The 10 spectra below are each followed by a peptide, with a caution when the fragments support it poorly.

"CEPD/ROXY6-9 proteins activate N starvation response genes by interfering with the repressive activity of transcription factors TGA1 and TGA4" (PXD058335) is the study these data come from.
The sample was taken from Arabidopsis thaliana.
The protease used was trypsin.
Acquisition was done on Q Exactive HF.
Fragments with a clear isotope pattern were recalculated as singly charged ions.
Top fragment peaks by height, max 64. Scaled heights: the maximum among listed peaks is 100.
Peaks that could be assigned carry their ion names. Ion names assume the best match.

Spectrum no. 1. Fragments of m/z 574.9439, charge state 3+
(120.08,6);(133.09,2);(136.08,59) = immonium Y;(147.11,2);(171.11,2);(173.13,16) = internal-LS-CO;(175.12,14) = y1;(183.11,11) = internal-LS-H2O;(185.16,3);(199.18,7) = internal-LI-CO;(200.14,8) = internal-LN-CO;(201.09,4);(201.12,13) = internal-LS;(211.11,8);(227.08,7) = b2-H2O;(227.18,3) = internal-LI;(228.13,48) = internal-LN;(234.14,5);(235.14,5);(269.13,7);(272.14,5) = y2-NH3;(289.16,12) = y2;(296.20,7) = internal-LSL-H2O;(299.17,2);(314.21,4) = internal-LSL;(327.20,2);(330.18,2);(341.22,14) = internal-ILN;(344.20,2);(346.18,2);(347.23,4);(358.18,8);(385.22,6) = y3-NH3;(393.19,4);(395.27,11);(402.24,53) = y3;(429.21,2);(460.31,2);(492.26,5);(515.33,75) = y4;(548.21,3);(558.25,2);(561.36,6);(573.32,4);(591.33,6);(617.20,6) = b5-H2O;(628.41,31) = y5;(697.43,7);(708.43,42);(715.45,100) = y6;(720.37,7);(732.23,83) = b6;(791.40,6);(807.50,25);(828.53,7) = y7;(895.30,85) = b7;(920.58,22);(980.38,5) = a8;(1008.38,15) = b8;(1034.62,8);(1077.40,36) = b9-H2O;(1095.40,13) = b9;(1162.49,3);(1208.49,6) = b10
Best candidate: M[+15.9949]PC[+57.0215]TED[-18.0106]YLSLILNR [0.60] or M[+15.9949]PC[+57.0215]T[-18.0106]EDYLSLILNR [0.15] or M[+15.9949]PC[+57.0215]TE[-18.0106]DYLSLILNR [0.10]

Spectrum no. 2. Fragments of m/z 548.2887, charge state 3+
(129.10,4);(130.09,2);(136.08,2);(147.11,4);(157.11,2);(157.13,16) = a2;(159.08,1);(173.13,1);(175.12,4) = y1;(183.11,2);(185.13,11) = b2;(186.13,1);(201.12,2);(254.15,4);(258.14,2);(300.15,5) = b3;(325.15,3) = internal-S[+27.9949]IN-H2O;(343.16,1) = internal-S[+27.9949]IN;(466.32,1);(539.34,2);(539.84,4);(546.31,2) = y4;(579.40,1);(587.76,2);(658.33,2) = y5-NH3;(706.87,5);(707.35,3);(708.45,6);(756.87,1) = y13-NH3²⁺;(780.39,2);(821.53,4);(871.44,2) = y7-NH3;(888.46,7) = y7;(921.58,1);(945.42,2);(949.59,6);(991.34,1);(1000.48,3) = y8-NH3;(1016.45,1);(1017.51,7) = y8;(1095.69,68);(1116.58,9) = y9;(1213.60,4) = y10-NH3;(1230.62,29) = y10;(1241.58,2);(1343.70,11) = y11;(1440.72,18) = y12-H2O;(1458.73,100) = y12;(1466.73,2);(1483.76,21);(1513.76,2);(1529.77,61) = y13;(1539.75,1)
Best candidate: LAS[+27.9949]INVENVETNRR [0.80] or [+27.9949]-LASINVENVETNRR [0.05]

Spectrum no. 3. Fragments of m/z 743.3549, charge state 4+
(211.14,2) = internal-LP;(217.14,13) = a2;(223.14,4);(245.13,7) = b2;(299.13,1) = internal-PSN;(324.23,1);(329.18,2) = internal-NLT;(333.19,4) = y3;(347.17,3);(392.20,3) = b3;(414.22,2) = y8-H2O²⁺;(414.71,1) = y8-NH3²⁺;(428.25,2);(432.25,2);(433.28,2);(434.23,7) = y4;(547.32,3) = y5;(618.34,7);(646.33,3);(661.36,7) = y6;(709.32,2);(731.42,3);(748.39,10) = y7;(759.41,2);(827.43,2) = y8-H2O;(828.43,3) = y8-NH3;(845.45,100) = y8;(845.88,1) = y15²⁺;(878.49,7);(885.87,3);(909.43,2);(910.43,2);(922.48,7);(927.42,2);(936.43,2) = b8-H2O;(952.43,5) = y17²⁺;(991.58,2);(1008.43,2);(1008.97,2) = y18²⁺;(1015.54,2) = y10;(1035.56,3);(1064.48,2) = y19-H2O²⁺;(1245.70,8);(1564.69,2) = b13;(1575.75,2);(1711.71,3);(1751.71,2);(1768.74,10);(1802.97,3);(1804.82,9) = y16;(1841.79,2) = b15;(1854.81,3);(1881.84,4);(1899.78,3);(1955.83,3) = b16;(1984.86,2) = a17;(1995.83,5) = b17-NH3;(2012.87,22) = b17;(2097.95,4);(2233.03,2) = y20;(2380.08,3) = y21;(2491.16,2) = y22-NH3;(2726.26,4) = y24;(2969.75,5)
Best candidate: LMFAQFSELVNDFYNNGLPSNLTASR with a sodium ion in place of a proton (+21.982 Da) (unlocalised) [0.90]

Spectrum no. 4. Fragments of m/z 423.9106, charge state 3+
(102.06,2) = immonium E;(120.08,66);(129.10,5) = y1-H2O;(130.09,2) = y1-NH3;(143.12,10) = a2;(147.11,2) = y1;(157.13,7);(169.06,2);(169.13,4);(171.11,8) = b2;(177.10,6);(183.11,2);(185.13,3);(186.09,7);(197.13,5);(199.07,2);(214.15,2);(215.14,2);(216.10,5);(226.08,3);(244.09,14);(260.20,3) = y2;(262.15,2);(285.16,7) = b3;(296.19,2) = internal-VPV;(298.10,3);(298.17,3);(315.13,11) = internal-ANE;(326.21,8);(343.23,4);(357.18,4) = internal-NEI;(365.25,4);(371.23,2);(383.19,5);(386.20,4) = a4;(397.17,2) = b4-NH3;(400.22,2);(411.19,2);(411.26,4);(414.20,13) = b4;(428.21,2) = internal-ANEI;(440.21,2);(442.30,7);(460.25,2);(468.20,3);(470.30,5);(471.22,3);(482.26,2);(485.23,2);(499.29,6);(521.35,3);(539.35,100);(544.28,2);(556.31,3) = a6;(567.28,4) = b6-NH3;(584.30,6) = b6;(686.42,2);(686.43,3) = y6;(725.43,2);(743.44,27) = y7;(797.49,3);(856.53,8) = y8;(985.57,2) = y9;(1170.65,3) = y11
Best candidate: VANEIGVPVMIK [0.75]

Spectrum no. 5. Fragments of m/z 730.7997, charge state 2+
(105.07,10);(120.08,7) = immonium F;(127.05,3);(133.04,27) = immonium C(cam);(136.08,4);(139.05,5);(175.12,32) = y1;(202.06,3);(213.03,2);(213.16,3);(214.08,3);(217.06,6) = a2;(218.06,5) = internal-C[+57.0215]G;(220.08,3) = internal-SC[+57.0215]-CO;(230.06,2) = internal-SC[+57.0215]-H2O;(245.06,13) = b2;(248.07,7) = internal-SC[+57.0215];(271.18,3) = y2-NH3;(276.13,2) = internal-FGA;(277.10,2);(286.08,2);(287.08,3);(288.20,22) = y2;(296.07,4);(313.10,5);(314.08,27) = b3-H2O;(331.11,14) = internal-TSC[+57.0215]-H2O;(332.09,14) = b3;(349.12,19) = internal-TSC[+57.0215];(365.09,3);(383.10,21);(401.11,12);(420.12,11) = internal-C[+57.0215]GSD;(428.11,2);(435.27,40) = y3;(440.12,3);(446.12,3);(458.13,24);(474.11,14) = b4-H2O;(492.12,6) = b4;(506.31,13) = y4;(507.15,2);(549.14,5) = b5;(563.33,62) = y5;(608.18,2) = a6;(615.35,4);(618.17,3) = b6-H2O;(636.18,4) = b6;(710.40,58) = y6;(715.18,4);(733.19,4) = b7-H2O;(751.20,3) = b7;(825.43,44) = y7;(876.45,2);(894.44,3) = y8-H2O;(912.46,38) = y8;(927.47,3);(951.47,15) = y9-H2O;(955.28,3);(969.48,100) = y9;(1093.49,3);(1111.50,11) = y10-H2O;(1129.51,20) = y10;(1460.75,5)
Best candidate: C[+39.9949]TSC[+57.0215]GSDFGAFIR [0.75]

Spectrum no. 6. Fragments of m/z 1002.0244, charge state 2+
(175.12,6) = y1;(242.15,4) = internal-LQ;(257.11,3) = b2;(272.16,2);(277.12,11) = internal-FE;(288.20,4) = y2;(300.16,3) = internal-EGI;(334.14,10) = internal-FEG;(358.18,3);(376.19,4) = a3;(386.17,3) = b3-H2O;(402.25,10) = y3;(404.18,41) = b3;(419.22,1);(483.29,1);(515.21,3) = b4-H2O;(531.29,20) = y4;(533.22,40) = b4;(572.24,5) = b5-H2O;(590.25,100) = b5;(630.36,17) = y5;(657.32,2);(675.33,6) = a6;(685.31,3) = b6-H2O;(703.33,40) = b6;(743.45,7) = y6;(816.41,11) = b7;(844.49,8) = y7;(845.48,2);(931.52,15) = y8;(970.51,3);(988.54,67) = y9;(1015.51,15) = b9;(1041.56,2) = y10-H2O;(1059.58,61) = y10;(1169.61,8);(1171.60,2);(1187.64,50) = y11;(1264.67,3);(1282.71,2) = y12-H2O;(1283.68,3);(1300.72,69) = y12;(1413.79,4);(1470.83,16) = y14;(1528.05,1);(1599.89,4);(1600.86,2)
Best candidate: [+27.9949]-DLFEGILQAGSTIVENLR [0.90]
Formula: C88H143N23O30

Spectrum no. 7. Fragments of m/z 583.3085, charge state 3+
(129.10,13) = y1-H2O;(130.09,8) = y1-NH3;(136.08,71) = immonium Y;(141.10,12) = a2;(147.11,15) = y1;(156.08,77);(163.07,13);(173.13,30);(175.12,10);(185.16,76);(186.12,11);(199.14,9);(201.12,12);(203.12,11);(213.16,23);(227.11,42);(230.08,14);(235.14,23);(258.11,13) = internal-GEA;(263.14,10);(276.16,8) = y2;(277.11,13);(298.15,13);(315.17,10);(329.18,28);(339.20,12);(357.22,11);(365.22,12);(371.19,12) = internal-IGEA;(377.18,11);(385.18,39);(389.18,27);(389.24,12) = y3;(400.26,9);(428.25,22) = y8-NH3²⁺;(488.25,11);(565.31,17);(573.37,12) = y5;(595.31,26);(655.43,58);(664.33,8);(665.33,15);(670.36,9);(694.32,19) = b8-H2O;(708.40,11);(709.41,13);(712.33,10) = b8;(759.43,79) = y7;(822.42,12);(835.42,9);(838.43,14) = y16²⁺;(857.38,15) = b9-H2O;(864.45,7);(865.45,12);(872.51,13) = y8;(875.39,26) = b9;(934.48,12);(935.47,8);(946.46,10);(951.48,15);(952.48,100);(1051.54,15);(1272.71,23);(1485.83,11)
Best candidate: APGDVQGSYIGEAIIEK isolated at M+1 [0.90]
Formula: C77H123N19O27

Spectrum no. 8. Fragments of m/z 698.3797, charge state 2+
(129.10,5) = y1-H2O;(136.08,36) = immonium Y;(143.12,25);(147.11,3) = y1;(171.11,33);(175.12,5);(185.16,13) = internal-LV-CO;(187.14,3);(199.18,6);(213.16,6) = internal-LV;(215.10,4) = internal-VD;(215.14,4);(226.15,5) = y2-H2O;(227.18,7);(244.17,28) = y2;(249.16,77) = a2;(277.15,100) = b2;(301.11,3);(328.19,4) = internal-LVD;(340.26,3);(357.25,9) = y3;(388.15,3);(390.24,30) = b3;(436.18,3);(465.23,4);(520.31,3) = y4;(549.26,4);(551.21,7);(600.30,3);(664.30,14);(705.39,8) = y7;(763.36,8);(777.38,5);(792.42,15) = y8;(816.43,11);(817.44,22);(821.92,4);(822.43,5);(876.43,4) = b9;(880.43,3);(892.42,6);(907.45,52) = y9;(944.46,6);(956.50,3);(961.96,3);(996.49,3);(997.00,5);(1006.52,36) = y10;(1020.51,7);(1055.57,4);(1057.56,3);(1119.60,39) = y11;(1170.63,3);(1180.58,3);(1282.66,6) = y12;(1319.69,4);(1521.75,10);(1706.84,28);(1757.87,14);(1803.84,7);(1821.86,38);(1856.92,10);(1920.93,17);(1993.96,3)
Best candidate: IYLVDSGGAYLPK [0.99]
Formula: C66H102N14O19

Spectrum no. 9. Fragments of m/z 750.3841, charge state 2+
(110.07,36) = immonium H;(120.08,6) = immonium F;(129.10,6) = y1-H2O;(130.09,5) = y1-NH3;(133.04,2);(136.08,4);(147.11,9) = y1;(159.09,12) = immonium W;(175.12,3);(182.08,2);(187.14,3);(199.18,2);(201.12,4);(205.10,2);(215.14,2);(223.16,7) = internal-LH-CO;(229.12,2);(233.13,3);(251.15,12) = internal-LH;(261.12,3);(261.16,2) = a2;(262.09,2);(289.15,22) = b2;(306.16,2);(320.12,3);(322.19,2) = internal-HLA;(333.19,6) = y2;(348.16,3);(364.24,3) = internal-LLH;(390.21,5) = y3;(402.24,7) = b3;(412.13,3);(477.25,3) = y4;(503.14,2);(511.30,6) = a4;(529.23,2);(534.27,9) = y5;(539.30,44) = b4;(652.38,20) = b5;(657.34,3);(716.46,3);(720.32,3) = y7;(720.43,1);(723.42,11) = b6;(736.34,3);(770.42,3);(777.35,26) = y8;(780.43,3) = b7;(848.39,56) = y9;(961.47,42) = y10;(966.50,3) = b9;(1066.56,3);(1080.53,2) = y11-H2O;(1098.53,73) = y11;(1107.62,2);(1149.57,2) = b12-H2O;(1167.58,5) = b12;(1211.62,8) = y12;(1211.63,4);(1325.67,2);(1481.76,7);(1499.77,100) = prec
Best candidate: [+27.9949]-FLLHLAGGEGSGWK [0.85]
Formula: C70H102N18O19

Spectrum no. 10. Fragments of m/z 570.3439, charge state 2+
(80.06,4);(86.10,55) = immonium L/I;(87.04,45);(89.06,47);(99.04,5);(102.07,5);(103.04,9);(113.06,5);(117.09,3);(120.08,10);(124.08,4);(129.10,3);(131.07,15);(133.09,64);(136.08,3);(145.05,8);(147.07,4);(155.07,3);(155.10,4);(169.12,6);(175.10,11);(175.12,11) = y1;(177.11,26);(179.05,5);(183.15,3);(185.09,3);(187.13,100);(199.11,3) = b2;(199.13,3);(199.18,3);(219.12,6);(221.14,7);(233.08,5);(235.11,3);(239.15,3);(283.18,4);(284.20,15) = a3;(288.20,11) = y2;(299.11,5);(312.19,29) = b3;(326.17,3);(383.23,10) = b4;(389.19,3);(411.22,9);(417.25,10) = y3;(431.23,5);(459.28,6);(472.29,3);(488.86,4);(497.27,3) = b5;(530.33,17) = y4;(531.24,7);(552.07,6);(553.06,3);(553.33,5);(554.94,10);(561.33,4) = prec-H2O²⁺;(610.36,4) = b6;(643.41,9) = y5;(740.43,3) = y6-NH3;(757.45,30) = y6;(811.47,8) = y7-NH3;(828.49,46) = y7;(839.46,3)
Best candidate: [+27.9949]-LGLANLLELR [0.90]
Formula: C51H90N14O15